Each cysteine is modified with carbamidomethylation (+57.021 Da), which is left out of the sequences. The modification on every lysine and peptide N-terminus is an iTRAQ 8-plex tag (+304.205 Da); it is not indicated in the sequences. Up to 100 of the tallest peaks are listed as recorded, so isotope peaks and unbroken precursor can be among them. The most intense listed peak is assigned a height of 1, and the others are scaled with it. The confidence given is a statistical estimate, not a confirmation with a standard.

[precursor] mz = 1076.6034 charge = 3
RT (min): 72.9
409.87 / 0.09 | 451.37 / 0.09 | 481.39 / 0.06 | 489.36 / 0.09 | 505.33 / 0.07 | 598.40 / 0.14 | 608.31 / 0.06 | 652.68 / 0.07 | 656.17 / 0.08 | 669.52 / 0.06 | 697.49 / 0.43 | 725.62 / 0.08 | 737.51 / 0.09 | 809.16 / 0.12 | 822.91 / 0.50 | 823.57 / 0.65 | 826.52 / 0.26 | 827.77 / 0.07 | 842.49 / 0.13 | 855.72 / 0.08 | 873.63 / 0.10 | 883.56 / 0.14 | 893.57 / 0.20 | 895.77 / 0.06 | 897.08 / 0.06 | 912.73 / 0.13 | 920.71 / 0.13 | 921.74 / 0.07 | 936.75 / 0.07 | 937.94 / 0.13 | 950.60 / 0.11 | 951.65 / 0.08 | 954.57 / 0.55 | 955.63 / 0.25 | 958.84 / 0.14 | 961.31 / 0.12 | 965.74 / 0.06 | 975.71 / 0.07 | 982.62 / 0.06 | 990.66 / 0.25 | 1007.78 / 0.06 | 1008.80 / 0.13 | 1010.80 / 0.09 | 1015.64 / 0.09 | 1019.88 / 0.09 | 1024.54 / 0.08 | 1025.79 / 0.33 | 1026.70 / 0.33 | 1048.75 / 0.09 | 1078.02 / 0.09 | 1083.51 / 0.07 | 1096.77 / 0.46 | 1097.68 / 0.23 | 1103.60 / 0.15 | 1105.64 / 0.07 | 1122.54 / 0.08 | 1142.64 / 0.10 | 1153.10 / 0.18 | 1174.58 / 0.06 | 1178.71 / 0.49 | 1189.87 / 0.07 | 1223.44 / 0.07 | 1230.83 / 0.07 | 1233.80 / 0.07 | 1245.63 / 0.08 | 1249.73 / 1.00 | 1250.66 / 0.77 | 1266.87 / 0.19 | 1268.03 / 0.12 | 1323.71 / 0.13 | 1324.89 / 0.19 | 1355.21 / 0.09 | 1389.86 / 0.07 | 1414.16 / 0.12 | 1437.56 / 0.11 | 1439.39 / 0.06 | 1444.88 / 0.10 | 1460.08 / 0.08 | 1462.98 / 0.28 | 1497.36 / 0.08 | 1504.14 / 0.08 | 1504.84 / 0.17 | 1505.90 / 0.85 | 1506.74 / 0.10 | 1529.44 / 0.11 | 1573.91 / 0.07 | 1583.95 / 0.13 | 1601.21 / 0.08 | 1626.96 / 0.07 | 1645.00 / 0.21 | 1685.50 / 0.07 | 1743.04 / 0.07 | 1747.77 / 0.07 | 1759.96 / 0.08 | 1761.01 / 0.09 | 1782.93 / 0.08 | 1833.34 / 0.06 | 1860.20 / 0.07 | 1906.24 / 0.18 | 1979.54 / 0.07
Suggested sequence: LAYVAAGDLAPINAFIGGLAAQEVM(ox)K
Conf.: 0.99
Modified residues: oxidation on M25 | Calculated monoisotopic mass: 3226.7885 Da | Backbone bonds with an ion: 14 of 25 | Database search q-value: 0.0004 | Source protein: Ubiquitin-like modifier-activating enzyme 1 (Uba1, Q5U300) | Protein positions: 386-411 | Residues whose order the peaks leave open: L1-A2, Y3-A6, D8-L9, P11-N13, F15-I16, G17-L19
Matched peaks: 451.37 (y1), 489.36 (b2), 598.40 (y2), 697.49 (y3), 822.91 (b14++), 826.52 (y4), 893.57 (b6), 950.60 (b7), 954.57 (y5), 955.63 (y5 M+1), 1025.79 (y17++), 1096.77 (y7), 1097.68 (y7 M+1), 1178.71 (b9), 1249.73 (b10), 1250.66 (b10 M+1), 1323.71 (y10), 1573.91 (b13), 1583.95 (y12), 1626.96 (b14-H2O), 1645.00 (b14)

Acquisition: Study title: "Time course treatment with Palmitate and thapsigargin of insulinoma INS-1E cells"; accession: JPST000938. The sample was prepared from Rattus rattus. The sample: material: INS-1E insulinoma cells; strain: INS-1E. The digest was prepared with trypsin. Acquisition: CID on LTQ Orbitrap Velos. Fragment tolerance: 0.5 m/z.